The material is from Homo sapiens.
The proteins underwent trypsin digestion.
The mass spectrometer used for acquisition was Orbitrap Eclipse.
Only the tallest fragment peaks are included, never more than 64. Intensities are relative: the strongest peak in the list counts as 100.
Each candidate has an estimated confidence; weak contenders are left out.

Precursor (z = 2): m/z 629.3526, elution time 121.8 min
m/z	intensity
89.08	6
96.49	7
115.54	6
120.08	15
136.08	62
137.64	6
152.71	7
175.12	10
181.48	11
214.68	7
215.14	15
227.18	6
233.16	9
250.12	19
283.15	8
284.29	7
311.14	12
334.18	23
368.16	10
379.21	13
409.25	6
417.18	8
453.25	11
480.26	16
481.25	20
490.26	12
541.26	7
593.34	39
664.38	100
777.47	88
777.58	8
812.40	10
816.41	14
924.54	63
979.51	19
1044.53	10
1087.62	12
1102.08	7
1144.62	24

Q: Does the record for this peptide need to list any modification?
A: No modifications to list.

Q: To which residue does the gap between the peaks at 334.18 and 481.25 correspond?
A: The distance between the peaks is 147.07, which fits the residue mass of phenylalanine (F), 147.07.

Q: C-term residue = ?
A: Arginine [R].

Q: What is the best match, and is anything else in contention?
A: LGYFLALTGFR
Estimated confidence: high, 99%
Close rivals: none close

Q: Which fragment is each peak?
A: 175.12 [y1 +R] | 379.21 [y3 +GF] | 480.26 [y4 +T] | 593.34 [y5 +L] | 664.38 [y6 +A] | 777.47 [y7 +L] | 924.54 [y8 +F] | 1087.62 [y9 +Y] | 1144.62 [y10 +G] | 334.18 [b3 +LGY] | 481.25 [b4 +F] | 453.25 [a4] | 215.14 [internal LT] | 283.15 [internal YF-CO] | 311.14 [internal YF] | 368.16 [internal GYF] | 120.08 [imm F] | 136.08 [imm Y]

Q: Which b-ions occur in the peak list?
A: b3 and b4.

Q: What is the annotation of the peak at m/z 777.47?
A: m/z 777.47 = y7; the last 7 residues (LALTGFR), charge 1+.

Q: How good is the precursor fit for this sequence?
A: The m/z should be 629.3531 in theory, so the error is -0.9 ppm.